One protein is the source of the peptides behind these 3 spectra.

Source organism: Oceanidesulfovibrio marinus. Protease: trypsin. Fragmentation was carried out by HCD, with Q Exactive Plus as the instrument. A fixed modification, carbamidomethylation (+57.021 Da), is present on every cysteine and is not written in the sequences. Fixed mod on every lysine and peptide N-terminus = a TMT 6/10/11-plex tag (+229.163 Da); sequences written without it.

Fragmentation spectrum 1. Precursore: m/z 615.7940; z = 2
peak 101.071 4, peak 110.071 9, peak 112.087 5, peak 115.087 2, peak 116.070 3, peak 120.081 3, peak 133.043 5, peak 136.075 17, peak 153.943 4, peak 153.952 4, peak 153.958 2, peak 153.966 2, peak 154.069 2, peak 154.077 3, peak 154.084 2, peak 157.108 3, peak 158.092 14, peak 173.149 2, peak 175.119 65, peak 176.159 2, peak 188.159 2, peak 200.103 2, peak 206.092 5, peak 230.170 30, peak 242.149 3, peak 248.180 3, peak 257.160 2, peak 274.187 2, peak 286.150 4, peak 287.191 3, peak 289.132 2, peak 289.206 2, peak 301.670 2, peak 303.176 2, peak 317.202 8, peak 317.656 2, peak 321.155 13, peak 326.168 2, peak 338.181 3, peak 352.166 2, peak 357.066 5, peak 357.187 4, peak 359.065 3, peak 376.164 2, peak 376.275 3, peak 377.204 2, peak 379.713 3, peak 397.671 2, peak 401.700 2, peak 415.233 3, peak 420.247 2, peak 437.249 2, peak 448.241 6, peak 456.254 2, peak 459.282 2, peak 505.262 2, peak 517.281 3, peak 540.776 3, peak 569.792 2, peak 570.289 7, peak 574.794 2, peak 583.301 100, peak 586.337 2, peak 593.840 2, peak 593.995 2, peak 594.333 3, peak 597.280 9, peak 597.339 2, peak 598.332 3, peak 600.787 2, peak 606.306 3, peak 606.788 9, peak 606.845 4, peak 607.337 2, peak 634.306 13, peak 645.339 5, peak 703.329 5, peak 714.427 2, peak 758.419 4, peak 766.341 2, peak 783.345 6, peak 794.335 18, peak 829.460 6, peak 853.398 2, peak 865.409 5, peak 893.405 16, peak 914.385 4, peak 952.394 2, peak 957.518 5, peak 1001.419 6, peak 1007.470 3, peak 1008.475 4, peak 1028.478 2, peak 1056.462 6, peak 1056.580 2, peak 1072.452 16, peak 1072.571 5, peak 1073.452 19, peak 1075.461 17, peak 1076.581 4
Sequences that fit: {"SMGECVYR": "99%"}
Assignments: 175.119 -> y1, 230.170 -> tag ion, 794.335 -> b5, 136.075 -> immonium Y, 893.405 -> b6, 158.092 -> y1-NH3, 634.306 -> b4, 321.155 -> y2-NH3, 606.788 -> parent-H2O++, 597.280 -> y4, 317.202 -> b1, 1056.462 -> b7, 783.345 -> y6, 448.241 -> b2, 112.087 -> immonium R-NH3, 133.043 -> immonium C(cam), 865.409 -> a6, 914.385 -> y7, 157.108 -> y1-H2O, 606.306 -> a4, 338.181 -> y2, 766.341 -> a5, 505.262 -> b3, 289.206 -> a1, 420.247 -> a2, 1028.478 -> a7, 437.249 -> y3
Probable second peptide in the scan: GTEQLAQVR (2+, m/z 615.85): 274.187 -> y2, 517.281 -> b3, 645.339 -> b4, 714.427 -> y6, 758.419 -> b5, 829.460 -> b6, 957.518 -> b7, 1056.580 -> b8

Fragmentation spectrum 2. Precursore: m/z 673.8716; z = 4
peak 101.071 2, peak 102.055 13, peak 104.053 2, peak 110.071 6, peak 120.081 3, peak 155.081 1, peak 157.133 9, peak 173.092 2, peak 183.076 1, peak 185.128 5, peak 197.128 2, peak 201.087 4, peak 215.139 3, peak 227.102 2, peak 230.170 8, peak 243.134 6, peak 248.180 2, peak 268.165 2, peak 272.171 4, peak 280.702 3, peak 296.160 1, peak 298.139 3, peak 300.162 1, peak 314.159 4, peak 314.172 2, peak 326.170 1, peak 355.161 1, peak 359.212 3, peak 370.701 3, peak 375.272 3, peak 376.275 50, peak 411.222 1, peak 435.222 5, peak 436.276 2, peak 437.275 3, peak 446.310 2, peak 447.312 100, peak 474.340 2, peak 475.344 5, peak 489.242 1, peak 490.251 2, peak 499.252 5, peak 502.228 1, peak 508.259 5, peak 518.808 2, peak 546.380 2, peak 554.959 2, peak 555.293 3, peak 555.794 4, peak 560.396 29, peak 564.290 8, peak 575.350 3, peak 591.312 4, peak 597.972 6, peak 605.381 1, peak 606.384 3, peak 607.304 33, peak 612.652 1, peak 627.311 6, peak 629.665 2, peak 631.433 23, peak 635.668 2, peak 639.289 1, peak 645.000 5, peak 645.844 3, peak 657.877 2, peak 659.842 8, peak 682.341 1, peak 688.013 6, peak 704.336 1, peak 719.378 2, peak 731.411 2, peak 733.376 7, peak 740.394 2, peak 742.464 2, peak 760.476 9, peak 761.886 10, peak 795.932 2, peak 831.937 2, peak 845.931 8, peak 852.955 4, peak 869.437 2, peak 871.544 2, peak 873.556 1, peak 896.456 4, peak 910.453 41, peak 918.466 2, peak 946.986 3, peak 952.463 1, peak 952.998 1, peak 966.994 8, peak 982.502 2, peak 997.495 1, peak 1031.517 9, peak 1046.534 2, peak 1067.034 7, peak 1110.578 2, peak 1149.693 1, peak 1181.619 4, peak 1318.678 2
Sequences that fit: {"EMHIEQLAHFGPAEIEAIAK": "99%"}
Assignments: 447.312 -> y2, 376.275 -> y1, 910.453 -> b14++, 607.304 -> b14+++, 560.396 -> y3, 631.433 -> y4, 102.055 -> immonium E, 761.886 -> b11++, 760.476 -> y5, 157.133 -> int LA-CO, 1031.517 -> b16++, 966.994 -> b15++, 230.170 -> tag ion, 564.290 -> b13+++, 659.842 -> b9++, 845.931 -> b13++, 733.376 -> b10++, 1067.034 -> b17++, 243.134 -> int IE, 627.311 -> b3, 110.071 -> immonium H, 688.013 -> b16+++, 499.252 -> b6++, 185.128 -> int LA, 508.259 -> b11+++, 645.000 -> b15+++, 435.222 -> b5++, 1181.619 -> b8, 201.087 -> int AE, 314.159 -> b3++, 591.312 -> b8++, 555.794 -> b7++, 215.139 -> int IE-CO, 120.081 -> immonium F, 280.702 -> y3++, 370.701 -> b4++, 298.139 -> int PAE, 359.212 -> b1, 490.251 -> b2, 742.464 -> y5-H2O, 104.053 -> immonium M, 740.394 -> b4, 1110.578 -> b7, 173.092 -> int AE-CO, 1318.678 -> b9, 869.437 -> b5, 314.172 -> int AEI, 101.071 -> immonium Q, 873.556 -> y6, 296.160 -> int AEI-H2O, 997.495 -> b6, 355.161 -> int GPAE, 155.081 -> int GP, 183.076 -> int AE-H2O, 411.222 -> int PAEI

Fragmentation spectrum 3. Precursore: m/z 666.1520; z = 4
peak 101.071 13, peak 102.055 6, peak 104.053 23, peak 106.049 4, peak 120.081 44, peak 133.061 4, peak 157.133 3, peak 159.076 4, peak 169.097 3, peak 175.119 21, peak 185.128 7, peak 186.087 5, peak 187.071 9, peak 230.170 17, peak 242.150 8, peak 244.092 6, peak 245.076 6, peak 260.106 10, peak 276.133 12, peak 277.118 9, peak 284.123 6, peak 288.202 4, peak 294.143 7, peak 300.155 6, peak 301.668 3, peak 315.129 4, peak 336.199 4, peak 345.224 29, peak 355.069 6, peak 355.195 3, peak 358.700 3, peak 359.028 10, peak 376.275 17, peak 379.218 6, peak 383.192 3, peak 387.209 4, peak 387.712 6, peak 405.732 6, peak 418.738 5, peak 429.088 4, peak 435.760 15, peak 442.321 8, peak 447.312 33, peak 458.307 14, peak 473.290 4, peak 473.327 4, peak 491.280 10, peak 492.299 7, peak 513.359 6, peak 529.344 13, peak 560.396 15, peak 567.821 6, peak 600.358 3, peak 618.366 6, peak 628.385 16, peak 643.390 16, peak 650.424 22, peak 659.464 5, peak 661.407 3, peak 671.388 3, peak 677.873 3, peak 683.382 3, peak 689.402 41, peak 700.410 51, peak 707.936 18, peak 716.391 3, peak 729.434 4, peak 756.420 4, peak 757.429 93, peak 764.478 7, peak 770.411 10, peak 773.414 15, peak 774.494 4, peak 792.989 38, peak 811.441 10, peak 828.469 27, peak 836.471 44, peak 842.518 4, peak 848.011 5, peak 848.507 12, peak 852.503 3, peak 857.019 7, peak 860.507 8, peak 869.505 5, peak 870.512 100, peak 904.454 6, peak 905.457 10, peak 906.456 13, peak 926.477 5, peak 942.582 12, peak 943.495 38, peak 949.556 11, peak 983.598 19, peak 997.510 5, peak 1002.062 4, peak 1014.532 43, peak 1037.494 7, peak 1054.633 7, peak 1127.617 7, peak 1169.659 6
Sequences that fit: {"TLSSAFLQGIDKPADVLAK": "99%"}
Assignments: 836.471 -> b6, 120.081 -> immonium F, 689.402 -> b5, 792.989 -> y11++, 447.312 -> y2, 650.424 -> y8++, 707.936 -> y9++, 230.170 -> tag ion, 376.275 -> y1, 560.396 -> y3, 101.071 -> immonium Q, 942.582 -> y7, 848.507 -> y12-NH3++, 949.556 -> b7, 860.507 -> b12++, 764.478 -> y10++, 857.019 -> y12++, 618.366 -> b4, 284.123 -> int PAD, 659.464 -> y4, 848.011 -> y12-H2O++, 1002.062 -> b15++, 774.494 -> y5, 383.192 -> int PADV, 661.407 -> a5, 671.388 -> b5-H2O, 600.358 -> b4-H2O
Probable second peptide in the scan: LVADELLADQGNALGIR (3+, m/z 666.38): 175.119 -> y1, 288.202 -> y2, 345.224 -> y3, 442.321 -> b2, 458.307 -> y4, 513.359 -> b3, 529.344 -> y5, 628.385 -> b4, 643.390 -> y6, 700.410 -> y7, 757.429 -> b5, 828.469 -> y8, 870.512 -> b6, 943.495 -> y9, 983.598 -> b7, 1014.532 -> y10, 1054.633 -> b8, 1127.617 -> y11, 1169.659 -> b9

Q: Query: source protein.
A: Type I-E CRISPR-associated protein Cas7/Cse4/CasC (cas7e, A0ABX6ND85).

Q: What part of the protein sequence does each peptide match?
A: SMGECVYR (68-75), EMHIEQLAHFGPAEIEAIAK (151-170), TLSSAFLQGIDKPADVLAK (327-345).

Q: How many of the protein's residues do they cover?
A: 12% coverage, from 47 of 390 residues.